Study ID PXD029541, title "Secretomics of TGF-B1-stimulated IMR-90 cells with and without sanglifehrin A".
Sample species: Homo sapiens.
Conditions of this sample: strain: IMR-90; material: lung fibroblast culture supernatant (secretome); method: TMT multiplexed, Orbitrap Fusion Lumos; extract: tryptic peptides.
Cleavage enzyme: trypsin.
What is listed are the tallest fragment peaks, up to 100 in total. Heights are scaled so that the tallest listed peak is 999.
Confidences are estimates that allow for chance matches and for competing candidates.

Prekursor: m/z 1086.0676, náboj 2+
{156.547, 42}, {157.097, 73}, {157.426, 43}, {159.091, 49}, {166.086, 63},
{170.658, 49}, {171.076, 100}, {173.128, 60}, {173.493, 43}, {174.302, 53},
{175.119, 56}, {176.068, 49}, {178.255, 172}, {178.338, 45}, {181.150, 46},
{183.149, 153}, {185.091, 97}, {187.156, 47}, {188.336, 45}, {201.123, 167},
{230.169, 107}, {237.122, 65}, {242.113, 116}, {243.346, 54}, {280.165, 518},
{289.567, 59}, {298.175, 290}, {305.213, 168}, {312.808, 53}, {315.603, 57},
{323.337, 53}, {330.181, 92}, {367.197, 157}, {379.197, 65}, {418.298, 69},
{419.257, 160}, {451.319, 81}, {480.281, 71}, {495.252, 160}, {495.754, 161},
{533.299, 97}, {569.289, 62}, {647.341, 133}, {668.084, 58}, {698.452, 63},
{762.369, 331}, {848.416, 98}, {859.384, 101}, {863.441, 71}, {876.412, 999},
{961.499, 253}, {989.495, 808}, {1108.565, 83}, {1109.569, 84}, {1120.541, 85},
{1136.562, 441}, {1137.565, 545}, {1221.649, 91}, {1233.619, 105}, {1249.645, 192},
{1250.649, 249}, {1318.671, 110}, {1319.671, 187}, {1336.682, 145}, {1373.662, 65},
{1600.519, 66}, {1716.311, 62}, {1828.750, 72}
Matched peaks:
- y1 +F, 166.086
- y2 +A, 237.122
- b1 +(tmtpro)-N, 419.257
- b2 +N, 533.299
- b3 +N, 647.341
- b4 +D, 762.369
- b5 +N, 876.412
- b6 +I, 989.495
- b7 +F, 1136.562
- b8 +L, 1249.645
- b9 +S, 1336.682
- b5-NH3, 859.384
- b9-H2O, 1318.671
- a5, 848.416
- a6, 961.499
- a7, 1108.565
- a8, 1221.649
- LSP-H2O internal, 280.165
- LSP internal, 298.175
- whole tag, 305.213
- a7 M+1, 1109.569
- b7 M+1, 1137.565
- b8 M+1, 1250.649
Best candidate: (tmtpro)-NNNDNIFLSPLSISTAF
Probability: 0.99
Modified residues: a TMTpro tag on the N-terminus
Mass error: -1.1 ppm
Matched intensity: 62%
Cleavages seen: 11 of 16
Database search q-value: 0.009
Organism: Bos taurus
Peptide ends: one end was not made by the enzyme
Stretches of unproven order: P10-T15